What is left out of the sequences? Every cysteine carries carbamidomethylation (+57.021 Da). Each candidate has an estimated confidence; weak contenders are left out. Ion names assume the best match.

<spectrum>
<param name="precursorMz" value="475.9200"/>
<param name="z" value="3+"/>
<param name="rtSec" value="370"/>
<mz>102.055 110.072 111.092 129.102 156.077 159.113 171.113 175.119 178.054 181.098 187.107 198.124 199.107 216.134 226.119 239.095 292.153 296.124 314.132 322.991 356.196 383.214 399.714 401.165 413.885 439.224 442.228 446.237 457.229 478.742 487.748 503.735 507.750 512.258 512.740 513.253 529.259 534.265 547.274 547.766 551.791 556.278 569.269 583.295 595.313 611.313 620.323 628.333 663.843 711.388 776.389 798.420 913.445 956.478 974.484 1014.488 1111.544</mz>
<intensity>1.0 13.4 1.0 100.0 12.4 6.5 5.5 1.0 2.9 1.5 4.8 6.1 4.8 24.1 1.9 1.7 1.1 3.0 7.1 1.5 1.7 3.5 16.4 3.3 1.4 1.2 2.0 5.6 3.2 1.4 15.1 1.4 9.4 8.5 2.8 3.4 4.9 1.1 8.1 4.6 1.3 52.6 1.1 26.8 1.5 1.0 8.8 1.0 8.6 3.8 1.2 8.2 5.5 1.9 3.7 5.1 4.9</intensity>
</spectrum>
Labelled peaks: 156.077 [y(1) +H], 383.214 [y(3) +RA], 512.258 [y(4) +E], 583.295 [y(5) +A], 292.153 [y(5)^2], 711.388 [y(6) +K], 356.196 [y(6)^2], 798.420 [y(7) +S], 399.714 [y(7)^2], 913.445 [y(8) +D], 457.229 [y(8)^2], 1014.488 [y(9) +T], 507.750 [y(9)^2], 1111.544 [y(10) +P], 556.278 [y(10)^2], 620.323 [y(11)^2 +K], 413.885 [y(11)^3], 663.843 [y(12)^2 +S], 187.107 [b(2) +VS], 628.333 [b(6)], 547.274 [y(10)-18^2], 547.766 [y(10)-17^2], 159.113 [a(2)], 171.113 [int PT-28], 181.098 [int PT-18], 198.124 [int SK-18], 199.107 [int PT], 216.134 [int SK], 296.124 [int PTD-18], 314.132 [int PTD], 401.165 [int PTDS], 442.228 [int KPTD], 529.259 [int PTDSK], 102.055 [E immonium], 110.072 [H immonium]
Peptide call: VSKPTDSKAERAH
Certainty: high, 99%
Modifications: none; Precursor error: +0.7 ppm; Share of listed intensity explained: 65%; From protein: Aspartate--tRNA ligase, mitochondrial (DARS2, Q6PI48); Observed mass: 1424.738 Da

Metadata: Taxon: Homo sapiens. Conditions of this sample: material: ejaculated spermatozoa. Fragment ions were generated by HCD.